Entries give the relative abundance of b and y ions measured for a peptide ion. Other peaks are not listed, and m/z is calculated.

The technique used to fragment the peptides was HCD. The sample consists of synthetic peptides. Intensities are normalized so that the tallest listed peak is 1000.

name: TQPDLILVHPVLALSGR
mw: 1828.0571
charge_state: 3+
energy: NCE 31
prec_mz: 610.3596
mz: [1274.794, 1161.710, 1048.626, 949.558, 812.499, 800.483, 751.956, 715.446, 694.443, 637.901, 616.378, 581.359, 524.817, 503.294, 475.283, 432.257, 406.753, 319.172, 230.114]
rel: [30, 200, 240, 590, 830, 1000, 140, 40, 190, 140, 80, 150, 40, 50, 150, 30, 90, 20, 630]
label: ["y12", "y11", "y10", "y9", "y8", "y15^2", "y14^2", "y7", "y13^2", "y12^2", "y6", "y11^2", "y10^2", "y5", "y9^2", "y4", "y8^2", "y3", "b2"]

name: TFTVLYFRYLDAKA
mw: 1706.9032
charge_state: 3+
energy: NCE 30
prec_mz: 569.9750
mz: [1259.678, 1146.594, 983.531, 803.935, 730.401, 680.361, 679.877, 630.343, 573.801, 517.298, 404.214, 350.171, 289.187, 249.123, 218.150]
rel: [120, 90, 90, 90, 1000, 150, 190, 360, 190, 70, 90, 70, 420, 430, 220]
label: ["y10", "y9", "y8", "y13^2", "y12^2", "y6", "y11^2", "y10^2", "y9^2", "y5", "y4", "b3", "y3", "b2", "y2"]

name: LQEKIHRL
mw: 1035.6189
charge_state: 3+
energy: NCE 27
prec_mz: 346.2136
mz: [795.484, 666.441, 538.346, 462.275, 453.269, 425.262, 398.245, 333.724, 288.203, 269.677, 242.150, 213.135]
rel: [33, 148, 377, 279, 1000, 574, 213, 115, 131, 33, 66, 33]
label: ["y6", "y5", "y4", "y7^2", "b7^2", "y3", "y6^2", "y5^2", "y2", "y4^2", "b2", "y3^2"]

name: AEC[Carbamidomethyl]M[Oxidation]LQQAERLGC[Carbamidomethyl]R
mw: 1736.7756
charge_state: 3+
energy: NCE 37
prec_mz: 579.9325
mz: [769.355, 702.324, 689.340, 661.356, 615.822, 559.280, 505.255, 495.251, 431.222, 395.703, 392.171, 361.118, 331.182, 201.087, 175.119]
rel: [178, 33, 178, 33, 1000, 556, 100, 322, 156, 56, 100, 100, 89, 222, 144]
label: ["y12^2", "b12^2", "y11^2", "y5", "y10^2", "y9^2", "y4", "y8^2", "y7^2", "y6^2", "y3", "b3", "y5^2", "b2", "y1"]